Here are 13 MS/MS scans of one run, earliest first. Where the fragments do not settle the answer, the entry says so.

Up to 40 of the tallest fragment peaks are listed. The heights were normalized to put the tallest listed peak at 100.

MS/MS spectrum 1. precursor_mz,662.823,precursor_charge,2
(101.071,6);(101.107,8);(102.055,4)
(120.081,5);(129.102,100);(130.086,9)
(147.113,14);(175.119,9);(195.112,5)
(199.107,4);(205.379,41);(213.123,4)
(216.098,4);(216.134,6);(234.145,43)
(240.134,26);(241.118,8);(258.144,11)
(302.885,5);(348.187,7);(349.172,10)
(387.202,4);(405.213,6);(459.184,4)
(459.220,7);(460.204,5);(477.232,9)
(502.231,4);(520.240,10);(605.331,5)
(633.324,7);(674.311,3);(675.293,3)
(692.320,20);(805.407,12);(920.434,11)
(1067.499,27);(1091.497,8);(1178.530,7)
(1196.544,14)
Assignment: KEFDISQQN[Deamidated]SK - 0.98
Order not fixed by the main ion series: S6-Q7
Identified fragments: y1 at 147.113, y2 at 234.145, y3 at 349.172, y4 at 477.232, y6 at 692.320, y7 at 805.407, y8 at 920.434, y9 at 1067.499, y10 at 1196.544, b2 at 258.144, b3 at 405.213, b4 at 520.240, b5 at 633.324, b9 at 1091.497, b10 at 1178.530, y1-H2O at 129.102, y1-NH3 at 130.086, y2-H2O at 216.134, y4-H2O at 459.220, y4-NH3 at 460.204, y6-H2O at 674.311, y6-NH3 at 675.293, b2-H2O at 240.134, b2-NH3 at 241.118, b3-H2O at 387.202, b4-H2O at 502.231, a1 at 101.107, a5 at 605.331, internal SQ at 216.098, internal SQQN[Deamidated] at 459.184, Q immonium at 101.071, E immonium at 102.055, F immonium at 120.081

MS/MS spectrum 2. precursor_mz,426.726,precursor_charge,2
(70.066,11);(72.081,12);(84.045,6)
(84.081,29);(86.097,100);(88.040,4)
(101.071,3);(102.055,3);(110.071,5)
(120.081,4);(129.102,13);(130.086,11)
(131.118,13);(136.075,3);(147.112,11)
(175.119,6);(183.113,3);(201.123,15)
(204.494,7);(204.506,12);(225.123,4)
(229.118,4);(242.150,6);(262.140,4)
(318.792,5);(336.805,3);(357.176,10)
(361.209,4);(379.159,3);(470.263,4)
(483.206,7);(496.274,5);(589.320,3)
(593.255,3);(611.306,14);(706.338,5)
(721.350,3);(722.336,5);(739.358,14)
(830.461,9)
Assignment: LQDLVDK with a sodium ion in place of a proton (+21.982 Da); the site is not settled - 0.90
Identified fragments: y1 at 147.112, y4 at 496.274, y5 at 611.306, y6 at 739.358, b2 at 242.150, b3 at 357.176, b4 at 470.263, b6 at 706.338, y1-H2O at 129.102, y1-NH3 at 130.086, y6-H2O at 721.350, y6-NH3 at 722.336, b2-NH3 at 225.123, internal DL-CO at 201.123, internal DL at 229.118, V immonium at 72.081, Q-NH3 immonium at 84.045, K-NH3 immonium at 84.081, L/I immonium at 86.097, D immonium at 88.040, Q immonium at 101.071

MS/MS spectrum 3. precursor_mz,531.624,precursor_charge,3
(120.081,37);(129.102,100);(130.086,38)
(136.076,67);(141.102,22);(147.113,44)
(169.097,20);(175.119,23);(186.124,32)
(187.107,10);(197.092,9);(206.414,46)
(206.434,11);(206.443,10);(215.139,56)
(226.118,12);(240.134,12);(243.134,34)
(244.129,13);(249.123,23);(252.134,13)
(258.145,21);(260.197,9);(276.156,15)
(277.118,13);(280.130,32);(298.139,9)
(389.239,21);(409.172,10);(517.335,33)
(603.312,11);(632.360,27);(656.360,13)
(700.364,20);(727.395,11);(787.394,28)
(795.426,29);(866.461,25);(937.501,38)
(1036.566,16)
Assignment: LEEK[Carbamidomethyl]VAAYDKLEK - 0.70; else something unlisted - 0.30
Identified fragments: y1 at 147.113, y2 at 276.156, y3 at 389.239, y4 at 517.335, y5 at 632.360, y6 at 795.426, y7 at 866.461, y8 at 937.501, y9 at 1036.566, b2 at 243.134, b5 at 656.360, b6 at 727.395, y1-H2O at 129.102, y1-NH3 at 130.086, y2-H2O at 258.145, a2 at 215.139, internal DK at 244.129, Y immonium at 136.076

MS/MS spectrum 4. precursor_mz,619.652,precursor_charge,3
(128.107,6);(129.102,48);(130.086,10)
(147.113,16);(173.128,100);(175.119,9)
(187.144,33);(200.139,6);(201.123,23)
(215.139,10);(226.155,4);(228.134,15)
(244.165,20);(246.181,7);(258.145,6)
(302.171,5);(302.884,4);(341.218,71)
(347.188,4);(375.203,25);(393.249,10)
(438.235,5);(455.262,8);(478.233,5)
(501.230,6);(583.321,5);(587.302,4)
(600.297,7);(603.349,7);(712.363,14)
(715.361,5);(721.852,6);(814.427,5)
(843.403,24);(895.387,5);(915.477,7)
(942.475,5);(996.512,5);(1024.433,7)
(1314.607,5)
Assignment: TVTIKEDQVMQ[Deamidated]QNPPK - 0.95
Order not fixed by the main ion series: T1-V2, E6-Q8
Identified fragments: y1 at 147.113, y2 at 244.165, y3 at 341.218, y4 at 455.262, y4^2 at 228.134, y5 at 583.321, y6 at 712.363, y7 at 843.403, y8 at 942.475, y11 at 1314.607, y12^2 at 721.852, b2 at 201.123, b3 at 302.171, b8 at 915.477, y1-H2O at 129.102, y1-NH3 at 130.086, y2-H2O at 226.155, y4-NH3 at 438.235, a2 at 173.128, internal TI-CO at 187.144, internal TI at 215.139, internal KE at 258.145, internal KEDQ at 501.230

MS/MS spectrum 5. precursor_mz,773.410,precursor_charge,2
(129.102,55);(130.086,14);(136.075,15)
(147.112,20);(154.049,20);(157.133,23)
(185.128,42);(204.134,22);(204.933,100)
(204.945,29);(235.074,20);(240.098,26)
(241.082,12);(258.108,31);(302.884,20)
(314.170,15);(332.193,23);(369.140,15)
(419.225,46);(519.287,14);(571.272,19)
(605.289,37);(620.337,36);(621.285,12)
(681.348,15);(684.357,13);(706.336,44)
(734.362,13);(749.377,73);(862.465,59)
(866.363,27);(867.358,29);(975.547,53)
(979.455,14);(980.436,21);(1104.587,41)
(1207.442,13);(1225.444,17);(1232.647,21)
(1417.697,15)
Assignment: AIEGAQ[Deamidated]RAAAMARTK - 0.60; else something unlisted - 0.40
Identified fragments: y1 at 147.112, y9 at 975.547, y10 at 1104.587, y12 at 1232.647, y13^2 at 681.348, b2 at 185.128, b3 at 314.170, b6 at 571.272, y1-H2O at 129.102, y1-NH3 at 130.086, a2 at 157.133, internal EGA-H2O at 240.098, internal EGA at 258.108

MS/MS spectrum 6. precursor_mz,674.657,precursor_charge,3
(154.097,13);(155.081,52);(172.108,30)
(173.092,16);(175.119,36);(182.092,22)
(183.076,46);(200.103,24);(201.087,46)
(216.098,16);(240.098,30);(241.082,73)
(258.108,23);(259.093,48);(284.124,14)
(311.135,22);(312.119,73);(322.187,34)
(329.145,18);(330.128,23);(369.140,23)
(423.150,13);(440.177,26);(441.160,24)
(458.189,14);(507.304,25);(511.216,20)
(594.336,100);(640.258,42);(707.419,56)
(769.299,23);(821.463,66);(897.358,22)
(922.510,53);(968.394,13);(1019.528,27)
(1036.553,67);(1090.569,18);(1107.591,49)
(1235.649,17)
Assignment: QAEEAEEQANTNLSK[Carbamidomethyl]FR - 0.90
Order not fixed by the main ion series: Q1-A2, A5-E7
Identified fragments: y1 at 175.119, y2 at 322.187, y3 at 507.304, y4 at 594.336, y5 at 707.419, y6 at 821.463, y7 at 922.510, y8 at 1036.553, y9 at 1107.591, y10 at 1235.649, b2 at 200.103, b3 at 329.145, b4 at 458.189, y8-NH3 at 1019.528, y9-NH3 at 1090.569, b2-H2O at 182.092, b2-NH3 at 183.076, b3-H2O at 311.135, b3-NH3 at 312.119, b4-H2O at 440.177, b4-NH3 at 441.160, b5-H2O at 511.216, b6-H2O at 640.258, b7-H2O at 769.299, b8-H2O at 897.358, b9-H2O at 968.394, a2 at 172.108, internal AE-CO at 173.092, internal AE at 201.087, internal NT at 216.098, internal EQ-H2O at 240.098, internal EE-H2O at 241.082, internal EQ at 258.108, internal EE at 259.093, internal AEE at 330.128

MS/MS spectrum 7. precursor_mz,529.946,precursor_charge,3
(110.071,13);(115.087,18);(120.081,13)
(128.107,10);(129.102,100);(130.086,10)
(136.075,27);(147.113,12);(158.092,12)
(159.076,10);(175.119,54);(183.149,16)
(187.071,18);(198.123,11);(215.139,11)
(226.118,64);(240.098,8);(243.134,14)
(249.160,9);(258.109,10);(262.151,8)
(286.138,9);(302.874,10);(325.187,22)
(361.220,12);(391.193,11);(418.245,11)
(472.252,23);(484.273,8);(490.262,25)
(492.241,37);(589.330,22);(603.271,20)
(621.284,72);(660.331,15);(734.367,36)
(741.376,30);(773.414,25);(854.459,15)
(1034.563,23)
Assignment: no reliable match

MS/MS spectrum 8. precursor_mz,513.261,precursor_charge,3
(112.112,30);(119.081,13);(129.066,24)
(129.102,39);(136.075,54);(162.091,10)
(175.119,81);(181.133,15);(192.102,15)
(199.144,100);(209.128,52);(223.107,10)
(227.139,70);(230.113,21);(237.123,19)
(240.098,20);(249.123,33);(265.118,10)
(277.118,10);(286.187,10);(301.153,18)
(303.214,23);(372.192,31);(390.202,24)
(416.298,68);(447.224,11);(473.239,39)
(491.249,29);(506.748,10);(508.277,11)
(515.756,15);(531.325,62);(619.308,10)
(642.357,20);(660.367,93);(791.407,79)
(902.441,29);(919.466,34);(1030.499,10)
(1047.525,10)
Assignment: [Delta:H(2)C(2)]-LSYTQQMEDLKR - 0.90
Order not fixed by the main ion series: L1-S2
Identified fragments: y1 at 175.119, y2 at 303.214, y3 at 416.298, y4 at 531.325, y5 at 660.367, y6 at 791.407, y7 at 919.466, y8 at 1047.525, b2 at 227.139, b3 at 390.202, b4 at 491.249, b5 at 619.308, y2-NH3 at 286.187, y5-H2O at 642.357, y7-NH3 at 902.441, y8-NH3 at 1030.499, y8-NH3^2 at 515.756, b2-H2O at 209.128, b3-H2O at 372.192, b4-H2O at 473.239, a1 at 112.112, a2 at 199.144, internal TQ at 230.113, internal YT-CO at 237.123, internal YT at 265.118, Y immonium at 136.075

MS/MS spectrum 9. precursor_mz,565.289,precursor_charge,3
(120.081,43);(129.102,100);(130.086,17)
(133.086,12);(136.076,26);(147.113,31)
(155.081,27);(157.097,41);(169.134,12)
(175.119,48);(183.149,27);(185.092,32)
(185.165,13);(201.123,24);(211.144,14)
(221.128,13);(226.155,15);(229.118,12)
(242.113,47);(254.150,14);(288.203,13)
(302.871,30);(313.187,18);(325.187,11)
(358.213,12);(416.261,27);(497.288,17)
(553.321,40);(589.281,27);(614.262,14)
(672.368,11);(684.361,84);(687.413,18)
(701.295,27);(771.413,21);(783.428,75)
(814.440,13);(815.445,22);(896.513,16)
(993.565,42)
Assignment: SPGVMDNPLVMHQLR - 0.85; else something unlisted - 0.15
Order not fixed by the main ion series: S1-P2, V4-N7
Identified fragments: y1 at 175.119, y2 at 288.203, y3 at 416.261, y4 at 553.321, y5 at 684.361, y6 at 783.428, y7 at 896.513, y8 at 993.565, y8^2 at 497.288, b2 at 185.092, b3 at 242.113, b7 at 701.295, a2 at 157.097, internal PG at 155.081, internal PL-CO at 183.149, internal PL at 211.144, internal PGV at 254.150, internal NPL at 325.187, internal PGVMDN at 614.262

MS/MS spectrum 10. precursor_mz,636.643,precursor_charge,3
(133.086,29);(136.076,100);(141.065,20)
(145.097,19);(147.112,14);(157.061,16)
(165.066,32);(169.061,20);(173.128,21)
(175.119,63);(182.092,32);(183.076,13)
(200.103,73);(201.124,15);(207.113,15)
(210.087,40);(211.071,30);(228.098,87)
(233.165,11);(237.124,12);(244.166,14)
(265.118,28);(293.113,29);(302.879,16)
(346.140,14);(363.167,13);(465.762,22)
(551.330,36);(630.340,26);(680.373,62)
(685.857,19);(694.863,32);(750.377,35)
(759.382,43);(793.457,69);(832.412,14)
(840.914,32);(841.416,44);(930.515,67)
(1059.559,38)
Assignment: [Acetyl]-NAYEESLEHLETFKR - 0.85; else something unlisted - 0.15
Order not fixed by the main ion series: S6-L7, T12-K14
Identified fragments: y1 at 175.119, y4 at 551.330, y5 at 680.373, y6 at 793.457, y7 at 930.515, y7^2 at 465.762, y8 at 1059.559, y10^2 at 630.340, y11^2 at 694.863, y12^2 at 759.382, y13^2 at 840.914, b1 at 157.061, b2 at 228.098, y11-H2O^2 at 685.857, y12-H2O^2 at 750.377, b2-H2O at 210.087, b2-NH3 at 211.071, a2 at 200.103, a3 at 363.167, internal SL-CO at 173.128, internal SL at 201.124, internal YE-CO at 265.118, internal YE at 293.113, Y immonium at 136.076, y13^2 isotope at 841.416

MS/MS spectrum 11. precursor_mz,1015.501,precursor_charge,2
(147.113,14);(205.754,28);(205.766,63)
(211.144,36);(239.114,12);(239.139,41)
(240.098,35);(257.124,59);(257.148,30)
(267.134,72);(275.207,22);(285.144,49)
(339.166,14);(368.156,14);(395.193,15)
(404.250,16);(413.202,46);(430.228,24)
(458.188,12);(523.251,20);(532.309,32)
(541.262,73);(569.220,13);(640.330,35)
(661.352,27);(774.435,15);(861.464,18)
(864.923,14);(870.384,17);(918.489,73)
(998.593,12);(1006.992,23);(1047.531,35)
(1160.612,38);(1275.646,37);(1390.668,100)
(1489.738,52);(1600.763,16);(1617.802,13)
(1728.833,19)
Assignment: [Acetyl]-LEQQVDDLEGSLEQEKK - 0.85; else something unlisted - 0.15
Order not fixed by the main ion series: L1-E2
Identified fragments: y1 at 147.113, y2 at 275.207, y3 at 404.250, y4 at 532.309, y5 at 661.352, y6 at 774.435, y7 at 861.464, y8 at 918.489, y9 at 1047.531, y10 at 1160.612, y11 at 1275.646, y12 at 1390.668, y13 at 1489.738, y14 at 1617.802, b2 at 285.144, b3 at 413.202, b4 at 541.262, b5 at 640.330, b7 at 870.384, y14-NH3 at 1600.763, y15-NH3 at 1728.833, y15-NH3^2 at 864.923, b2-H2O at 267.134, b3-H2O at 395.193, b4-H2O at 523.251, a2 at 257.148, p-NH3^2 at 1006.992, internal QQ at 257.124, internal QVDD at 458.188

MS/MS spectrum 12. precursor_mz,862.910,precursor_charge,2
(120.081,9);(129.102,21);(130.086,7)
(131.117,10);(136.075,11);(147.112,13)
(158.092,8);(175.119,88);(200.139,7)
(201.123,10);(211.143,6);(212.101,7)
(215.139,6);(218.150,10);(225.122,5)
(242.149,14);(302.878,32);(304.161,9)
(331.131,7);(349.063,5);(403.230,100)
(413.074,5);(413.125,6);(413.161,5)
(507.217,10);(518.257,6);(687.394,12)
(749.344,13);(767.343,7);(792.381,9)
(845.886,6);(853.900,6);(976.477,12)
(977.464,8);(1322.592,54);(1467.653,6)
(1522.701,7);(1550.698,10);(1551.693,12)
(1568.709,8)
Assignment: LQNEIEDLMVDVER and a sodium ion in place of a proton (+21.982 Da), position not fixed by the fragments - 0.90
Identified fragments: y1 at 175.119, y2 at 304.161, y3 at 403.230, y4 at 518.257, y8 at 976.477, b2 at 242.149, b4 at 507.217, b6 at 749.344, b8 at 977.464, b11 at 1322.592, b13 at 1550.698, y1-NH3 at 158.092, b2-NH3 at 225.122, a13 at 1522.701, p-H2O^2 at 853.900, b13 isotope at 1551.693

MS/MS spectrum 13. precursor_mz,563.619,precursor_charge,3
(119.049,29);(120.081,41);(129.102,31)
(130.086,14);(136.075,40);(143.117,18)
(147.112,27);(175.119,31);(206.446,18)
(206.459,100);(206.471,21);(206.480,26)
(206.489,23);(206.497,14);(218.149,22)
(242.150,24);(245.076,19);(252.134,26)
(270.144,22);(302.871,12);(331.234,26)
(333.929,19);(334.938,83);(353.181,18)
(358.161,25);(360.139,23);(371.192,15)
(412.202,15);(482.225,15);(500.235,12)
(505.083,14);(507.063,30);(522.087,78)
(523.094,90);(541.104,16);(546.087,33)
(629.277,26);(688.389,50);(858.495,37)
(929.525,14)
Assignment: [Acetyl]-NLTEEMAGLDEIIAK - 0.85; else something unlisted - 0.15
Order not fixed by the main ion series: N1-L2, G8-L9, D10-I12
Identified fragments: y1 at 147.112, y2 at 218.149, y3 at 331.234, y6 at 688.389, y8 at 858.495, y9 at 929.525, b2 at 270.144, b3 at 371.192, b4 at 500.235, b5 at 629.277, y1-H2O at 129.102, y1-NH3 at 130.086, b2-H2O at 252.134, b3-H2O at 353.181, b4-H2O at 482.225, a2 at 242.150, internal LDE at 358.161, internal TEE at 360.139

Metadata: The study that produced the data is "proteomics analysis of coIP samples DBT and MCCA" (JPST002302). The material is from Mus musculus. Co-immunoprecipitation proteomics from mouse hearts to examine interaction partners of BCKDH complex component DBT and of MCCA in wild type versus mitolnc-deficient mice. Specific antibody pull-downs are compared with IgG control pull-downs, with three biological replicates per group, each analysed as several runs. Sample conditions: genotype: wild type; treatment: IgG control pull-down. Enzyme used for proteolysis: trypsin. Instrument: Q Exactive; fragmentation: HCD.